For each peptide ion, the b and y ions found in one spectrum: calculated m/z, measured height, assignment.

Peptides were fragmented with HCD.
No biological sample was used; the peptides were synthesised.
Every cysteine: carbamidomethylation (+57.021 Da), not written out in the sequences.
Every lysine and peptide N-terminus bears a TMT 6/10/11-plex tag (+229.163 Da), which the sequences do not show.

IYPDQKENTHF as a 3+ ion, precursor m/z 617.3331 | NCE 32
166.086|3 "y(1)"; 303.145|31 "y(2)"
343.254|15 "b(1)"; 404.193|5 "y(3)"
506.318|26 "b(2)"; 518.236|3 "y(4)"
566.801|12 "y(7)^2"; 602.361|26 "b(6)^2"
603.370|2 "b(3)"; 647.278|3 "y(5)"
666.882|32 "b(7)^2"; 672.841|9 "y(9)^2"
718.397|37 "b(4)"; 723.903|70 "b(8)^2"
754.373|10 "y(10)^2"; 774.427|100 "b(9)^2"
842.957|5 "b(10)^2"; 846.456|8 "b(5)"
1344.675|2 "y(9)"

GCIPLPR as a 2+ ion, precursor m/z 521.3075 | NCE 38
175.119|29 "y(1)"; 272.172|23 "y(2)"
287.192|7 "b(1)"; 385.256|1 "y(3)"
447.222|44 "b(2)"; 482.309|26 "y(4)"
560.306|100 "b(3)"; 595.393|6 "y(5)"
657.359|10 "b(4)"; 755.423|4 "y(6)"
770.443|33 "b(5)"

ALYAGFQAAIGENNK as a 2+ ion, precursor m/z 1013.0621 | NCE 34
301.207|87 "b(1)"; 376.276|36 "y(1)"
414.291|100 "b(2)"; 490.319|21 "y(2)"
577.355|82 "b(3)"; 604.362|35 "y(3)"
648.392|51 "b(4)"; 705.413|36 "b(5)"
733.404|12 "y(4)"; 790.426|75 "y(5)"
852.482|27 "b(6)"; 903.510|33 "y(6)"
974.547|27 "y(7)"; 980.540|32 "b(7)"
1045.584|21 "y(8)"; 1051.577|22 "b(8)"
1122.615|27 "b(9)"; 1173.642|10 "y(9)"
1235.699|12 "b(10)"; 1320.711|4 "y(10)"
1377.732|12 "y(11)"; 1421.763|2 "b(12)"
1448.770|8 "y(12)"; 1611.833|4 "y(13)"

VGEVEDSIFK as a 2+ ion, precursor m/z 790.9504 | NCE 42
329.239|63 "b(1)"; 376.276|79 "y(1)"
386.260|36 "b(2)"; 515.303|100 "b(3)"
523.344|74 "y(2)"; 614.371|28 "b(4)"
636.428|14 "y(3)"; 723.460|40 "y(4)"
743.414|20 "b(5)"; 838.487|10 "y(5)"
858.441|65 "b(6)"; 945.473|30 "b(7)"
967.530|8 "y(6)"; 1058.557|7 "b(8)"
1066.598|5 "y(7)"; 1195.641|2 "y(8)"
1205.625|4 "b(9)"; 1252.662|8 "y(9)"

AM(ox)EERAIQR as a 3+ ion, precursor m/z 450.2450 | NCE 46
175.119|100 "y(1)"; 301.207|54 "b(1)"
303.178|30 "y(2)"; 322.204|23 "y(5)^2"
386.725|32 "y(6)^2"; 416.262|30 "y(3)"
448.243|7 "b(2)"; 451.246|9 "y(7)^2"
487.299|70 "y(4)"

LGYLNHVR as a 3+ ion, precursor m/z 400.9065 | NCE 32
175.119|60 "y(1)"; 206.127|17 "y(3)^2"
263.148|7 "y(4)^2"; 274.187|16 "y(2)"
319.690|2 "y(5)^2"; 343.254|31 "b(1)"
400.276|100 "b(2)"; 411.246|23 "y(3)"
525.289|31 "y(4)"; 563.339|57 "b(3)"
638.373|6 "y(5)"; 676.423|8 "b(4)"
790.466|10 "b(5)"

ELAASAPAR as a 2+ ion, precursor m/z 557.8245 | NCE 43
175.119|100 "y(1)"; 246.156|3 "y(2)"
343.209|29 "y(3)"; 359.213|76 "b(1)"
414.246|12 "y(4)"; 472.297|39 "b(2)"
501.278|12 "y(5)"; 543.334|48 "b(3)"
572.315|18 "y(6)"; 614.371|52 "b(4)"
643.352|28 "y(7)"; 701.403|63 "b(5)"
756.436|41 "y(8)"; 772.440|37 "b(6)"
869.493|3 "b(7)"

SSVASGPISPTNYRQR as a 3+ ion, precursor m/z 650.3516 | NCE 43
175.119|26 "y(1)"; 303.178|11 "y(2)"
311.675|3 "y(4)^2"; 317.202|12 "b(1)"
368.696|2 "y(5)^2"; 404.234|28 "b(2)"
419.220|2 "y(6)^2"; 467.746|14 "y(7)^2"
503.303|47 "b(3)"; 511.262|10 "y(8)^2"
574.340|36 "b(4)"; 616.331|5 "y(10)^2"
622.342|2 "y(4)"; 644.841|6 "y(11)^2"
661.372|25 "b(5)"; 718.393|100 "b(6)"
723.876|4 "y(13)^2"; 736.385|2 "y(5)"
773.410|2 "y(14)^2"; 815.446|3 "b(7)"
816.926|3 "y(15)^2"; 823.939|1 "b(14)^2"
837.433|2 "y(6)"; 887.968|3 "b(15)^2"
928.530|4 "b(8)"; 934.485|10 "y(7)"
1015.562|2 "b(9)"; 1021.517|5 "y(8)"
1134.601|1 "y(9)"; 1288.676|1 "y(11)"